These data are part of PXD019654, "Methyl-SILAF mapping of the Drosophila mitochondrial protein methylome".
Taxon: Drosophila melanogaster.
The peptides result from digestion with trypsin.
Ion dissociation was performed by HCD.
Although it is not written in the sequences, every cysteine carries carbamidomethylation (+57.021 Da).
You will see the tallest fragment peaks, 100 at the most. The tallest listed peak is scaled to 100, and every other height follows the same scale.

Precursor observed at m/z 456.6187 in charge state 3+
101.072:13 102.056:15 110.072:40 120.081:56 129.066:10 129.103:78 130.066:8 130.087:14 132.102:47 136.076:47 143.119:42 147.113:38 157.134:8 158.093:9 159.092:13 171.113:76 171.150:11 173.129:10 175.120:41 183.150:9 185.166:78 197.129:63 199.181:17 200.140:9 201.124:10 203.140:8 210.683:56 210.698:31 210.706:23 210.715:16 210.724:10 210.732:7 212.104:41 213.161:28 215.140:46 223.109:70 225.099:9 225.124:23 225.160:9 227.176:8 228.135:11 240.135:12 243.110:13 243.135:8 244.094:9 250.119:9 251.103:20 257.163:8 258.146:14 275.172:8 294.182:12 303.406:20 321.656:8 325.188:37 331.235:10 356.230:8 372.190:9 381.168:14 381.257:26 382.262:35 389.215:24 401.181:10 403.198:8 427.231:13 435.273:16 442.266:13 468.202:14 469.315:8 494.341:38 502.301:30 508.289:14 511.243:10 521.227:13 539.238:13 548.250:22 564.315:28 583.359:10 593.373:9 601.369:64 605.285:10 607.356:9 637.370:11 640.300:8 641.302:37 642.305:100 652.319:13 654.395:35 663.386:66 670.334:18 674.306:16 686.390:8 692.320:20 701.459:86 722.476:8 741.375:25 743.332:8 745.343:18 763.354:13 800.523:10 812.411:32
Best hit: GKGLLNAIVINQK (0.90)
Chemical formula: C61H110N18O17 | Calculated monoisotopic mass: 1366.8296 Da | Intensity explained: 16% | Cleavages seen: 9 of 12 | Protein match: Ornithine aminotransferase, mitochondrial (Oat, Q9VW26) | Location: 367-379 | Stretches of unproven order: G1-L4
Annotated peaks:
  147.113 y1
  275.172 y2
  389.215 y3
  502.301 y4
  601.369 y5
  356.230 b4
  469.315 b5
  583.359 b6
  654.395 b7
  129.103 y1-18
  130.087 y1-17
  257.163 y2-18
  258.146 y2-17
  372.190 y3-17
  637.370 b7-17
  101.072 imm Q